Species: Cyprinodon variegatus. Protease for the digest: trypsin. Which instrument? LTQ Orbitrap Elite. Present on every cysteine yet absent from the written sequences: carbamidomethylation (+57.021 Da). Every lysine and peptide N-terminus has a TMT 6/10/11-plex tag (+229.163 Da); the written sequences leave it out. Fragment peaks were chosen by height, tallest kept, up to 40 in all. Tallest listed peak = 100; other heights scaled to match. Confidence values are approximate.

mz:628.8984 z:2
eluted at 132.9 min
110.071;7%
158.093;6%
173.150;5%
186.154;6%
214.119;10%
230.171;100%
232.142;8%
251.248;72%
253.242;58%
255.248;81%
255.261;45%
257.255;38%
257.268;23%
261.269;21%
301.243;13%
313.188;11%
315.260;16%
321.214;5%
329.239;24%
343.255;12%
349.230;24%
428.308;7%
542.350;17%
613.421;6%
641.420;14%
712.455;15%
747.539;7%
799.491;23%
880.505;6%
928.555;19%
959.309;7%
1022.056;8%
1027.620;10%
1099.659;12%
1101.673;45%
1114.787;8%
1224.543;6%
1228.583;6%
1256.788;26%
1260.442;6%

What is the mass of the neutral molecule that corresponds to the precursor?
Neutral mass: 1255.782 Da; formula: (m/z − 1.00728) × 2.

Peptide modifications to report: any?
No, there is none to report.

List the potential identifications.
VVNVASILGR
Confidence in the match: confident
Close rivals: none

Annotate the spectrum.
158.093 [y1-NH3], 230.171 [whole tag], 232.142 [y2], 301.243 [a1], 329.239 [b1], 428.308 [b2], 542.350 [b3], 613.421 [a4], 641.420 [b4], 712.455 [b5], 799.491 [b6], 928.555 [y9], 1256.788 [precursor]

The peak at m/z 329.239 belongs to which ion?
The peak at m/z 329.239 belongs to b1, i.e. the first residue (V), charge 1+.

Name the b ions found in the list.
b1, b2, b3, b4, b5 and b6.